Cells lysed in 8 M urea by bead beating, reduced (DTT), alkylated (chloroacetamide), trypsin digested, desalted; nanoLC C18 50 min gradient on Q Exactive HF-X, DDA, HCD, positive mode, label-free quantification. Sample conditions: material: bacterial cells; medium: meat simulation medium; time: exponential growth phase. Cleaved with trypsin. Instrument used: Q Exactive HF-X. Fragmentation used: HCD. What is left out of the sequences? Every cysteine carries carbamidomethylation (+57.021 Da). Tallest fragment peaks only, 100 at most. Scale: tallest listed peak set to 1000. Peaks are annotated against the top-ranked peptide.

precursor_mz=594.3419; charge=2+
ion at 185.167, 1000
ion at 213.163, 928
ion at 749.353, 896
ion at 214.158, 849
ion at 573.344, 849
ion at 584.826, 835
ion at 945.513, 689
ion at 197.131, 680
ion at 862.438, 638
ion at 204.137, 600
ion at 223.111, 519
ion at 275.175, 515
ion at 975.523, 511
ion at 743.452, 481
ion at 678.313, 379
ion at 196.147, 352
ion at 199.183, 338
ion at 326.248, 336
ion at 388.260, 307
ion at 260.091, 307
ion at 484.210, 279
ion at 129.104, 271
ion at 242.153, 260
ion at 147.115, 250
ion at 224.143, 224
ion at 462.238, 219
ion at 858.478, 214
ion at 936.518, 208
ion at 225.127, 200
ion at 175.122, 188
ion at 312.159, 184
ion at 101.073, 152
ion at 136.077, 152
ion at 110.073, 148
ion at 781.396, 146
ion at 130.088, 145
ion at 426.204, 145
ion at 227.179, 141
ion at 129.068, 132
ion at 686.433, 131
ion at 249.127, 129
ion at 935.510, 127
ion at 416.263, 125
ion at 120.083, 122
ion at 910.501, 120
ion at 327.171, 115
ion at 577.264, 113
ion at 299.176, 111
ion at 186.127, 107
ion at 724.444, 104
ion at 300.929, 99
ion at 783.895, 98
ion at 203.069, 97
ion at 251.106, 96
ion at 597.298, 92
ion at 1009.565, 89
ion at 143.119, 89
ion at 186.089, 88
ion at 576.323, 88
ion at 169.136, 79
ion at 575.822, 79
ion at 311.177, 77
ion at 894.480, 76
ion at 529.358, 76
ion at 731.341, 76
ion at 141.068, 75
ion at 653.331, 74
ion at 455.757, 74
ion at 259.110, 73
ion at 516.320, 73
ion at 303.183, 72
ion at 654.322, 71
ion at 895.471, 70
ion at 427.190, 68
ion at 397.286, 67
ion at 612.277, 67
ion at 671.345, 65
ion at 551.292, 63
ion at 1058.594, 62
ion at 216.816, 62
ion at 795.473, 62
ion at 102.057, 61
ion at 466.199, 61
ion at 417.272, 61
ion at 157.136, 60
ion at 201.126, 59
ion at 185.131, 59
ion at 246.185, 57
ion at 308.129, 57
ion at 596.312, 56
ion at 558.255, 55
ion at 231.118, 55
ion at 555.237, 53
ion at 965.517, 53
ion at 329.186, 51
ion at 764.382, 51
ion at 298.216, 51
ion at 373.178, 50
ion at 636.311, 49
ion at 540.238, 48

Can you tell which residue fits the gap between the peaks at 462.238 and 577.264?
gap=115.026; residue=aspartate (D); residue mass=115.027

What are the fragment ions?
- Imm-E, 102.057
- y1, 175.122
- a2, 185.167
- b2, 213.163
- int IIA, 298.216
- b3, 326.248
- int VIIA, 397.286
- y4, 462.238
- y5, 577.264
- y6, 678.313
- y7-H2O, 731.341
- y7, 749.353
- y8, 862.438
- y9, 975.523

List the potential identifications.
1) LVIIATDASER - very strong

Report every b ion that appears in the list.
b2 and b3.